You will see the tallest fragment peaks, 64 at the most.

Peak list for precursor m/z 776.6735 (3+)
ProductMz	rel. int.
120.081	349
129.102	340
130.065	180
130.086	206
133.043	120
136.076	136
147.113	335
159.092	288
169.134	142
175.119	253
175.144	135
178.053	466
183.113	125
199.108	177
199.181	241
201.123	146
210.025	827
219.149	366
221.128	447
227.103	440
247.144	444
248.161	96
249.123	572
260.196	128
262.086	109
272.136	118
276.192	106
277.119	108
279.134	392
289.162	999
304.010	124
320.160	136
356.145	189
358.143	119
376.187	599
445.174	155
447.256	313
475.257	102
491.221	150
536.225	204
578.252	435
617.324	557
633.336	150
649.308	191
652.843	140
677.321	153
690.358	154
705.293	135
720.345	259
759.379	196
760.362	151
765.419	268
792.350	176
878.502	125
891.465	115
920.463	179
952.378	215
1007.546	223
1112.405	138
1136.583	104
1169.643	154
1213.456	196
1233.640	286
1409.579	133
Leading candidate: VFEVPEMSPVTC[Carbamidomethyl]C[Carbamidomethyl]DVSSN[Deamidated]NR - 0.98
Modifications: carbamidomethylation on C12, carbamidomethylation on C13 and deamidation on N18
Precursor error: +5.1 ppm
Share of listed intensity explained: 34%
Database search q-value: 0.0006
Source protein: Transducin-like enhancer protein 6 (TLE6, Q9H808)
Residues: 536-555
Species: Homo sapiens
Order not shown by the fragments: V1-F2, P5-S8, P9-V10, S17-N18
Labelled peaks: 120.081 = imm F | 133.043 = imm C(cam) | 175.119 = y1 | 219.149 = a2 | 247.144 = b2 | 272.136 = y2-NH3 | 289.162 = y2 | 358.143 = internal-PEM | 376.187 = b3 | 445.174 = internal-PEMS | 475.257 = b4 | 491.221 = y4 | 578.252 = y5 | 677.321 = y6 | 705.293 = y12^2+ | 792.350 = y7 | 952.378 = y8 | 1112.405 = y9 | 1213.456 = y10 | 1409.579 = y12

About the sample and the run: The biological material was derived from Homo sapiens. enzyme=trypsin. MS2 spectra: HCD, acquired on Q Exactive HF.